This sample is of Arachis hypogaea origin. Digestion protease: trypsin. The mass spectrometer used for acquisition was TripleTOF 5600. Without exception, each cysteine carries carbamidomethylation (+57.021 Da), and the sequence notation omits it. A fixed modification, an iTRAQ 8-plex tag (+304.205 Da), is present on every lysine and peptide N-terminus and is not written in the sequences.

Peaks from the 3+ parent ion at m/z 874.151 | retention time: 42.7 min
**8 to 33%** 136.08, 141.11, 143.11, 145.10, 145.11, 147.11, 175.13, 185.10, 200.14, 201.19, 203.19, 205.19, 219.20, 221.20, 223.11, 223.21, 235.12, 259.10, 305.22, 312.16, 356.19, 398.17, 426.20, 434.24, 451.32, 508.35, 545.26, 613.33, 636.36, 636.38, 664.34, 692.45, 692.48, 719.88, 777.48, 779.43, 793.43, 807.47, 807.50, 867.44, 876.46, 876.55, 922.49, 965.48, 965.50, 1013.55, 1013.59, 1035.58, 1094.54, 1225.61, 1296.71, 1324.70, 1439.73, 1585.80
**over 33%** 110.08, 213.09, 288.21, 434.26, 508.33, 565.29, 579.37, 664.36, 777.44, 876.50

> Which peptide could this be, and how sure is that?
EMVIVHPDVNFLDDIAGK
Confidence in the match: confident, 99%

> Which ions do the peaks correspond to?
- y(1), 451.32
- y(3), 579.37
- y(5), 807.50
- y(9), 1296.71
- y(14)++, 922.49
- b(1), 434.26
- b(2), 565.29
- b(3), 664.36
- b(4), 777.44
- b(5), 876.50
- b(6), 1013.59
- b(8)++, 613.33
- b(9), 1324.70
- b(10)++, 719.88
- b(11)++, 793.43
- a(3), 636.36
- int. PD, 213.09
- int. PDVN, 426.20

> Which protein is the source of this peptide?
isoleucine--tRNA ligase (Ahy_A05g024756, A0A445D7A9), residues 874 to 891 (other genes whose proteins hold it: 1).

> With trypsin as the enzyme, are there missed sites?
No, none.

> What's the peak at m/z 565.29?
That peak, m/z 565.29, is b(2): the first 2 residues (EM), charge 1+.

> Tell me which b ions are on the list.
b1, b2, b3, b4, b5, b6, b8, b9, b10 and b11.